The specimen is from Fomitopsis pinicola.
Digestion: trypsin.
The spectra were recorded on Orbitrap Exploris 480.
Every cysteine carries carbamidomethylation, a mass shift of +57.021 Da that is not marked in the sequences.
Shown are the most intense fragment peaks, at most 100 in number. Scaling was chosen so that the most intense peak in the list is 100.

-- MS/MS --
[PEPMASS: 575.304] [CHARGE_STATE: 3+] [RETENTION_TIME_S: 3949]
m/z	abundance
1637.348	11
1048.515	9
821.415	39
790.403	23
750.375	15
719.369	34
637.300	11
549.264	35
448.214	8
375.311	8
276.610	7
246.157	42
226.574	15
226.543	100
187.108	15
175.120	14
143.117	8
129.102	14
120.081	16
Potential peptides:
1. IDDHVGIAIAGLTSDAR [99%]
PTMs: none; Chemical formula: C73H122N22O26; Explained intensity: 52%; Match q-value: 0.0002; Neutral mass: 1722.890 Da; Stretches of unproven order: I1-G6, G11-L12, S14-D15
Fragment ions: {"y1": 175.120, "y2": 246.157, "y4": 448.214, "y5": 549.264, "y7": 719.369, "y8": 790.403, "b6": 637.300, "b7": 750.375, "b8": 821.415}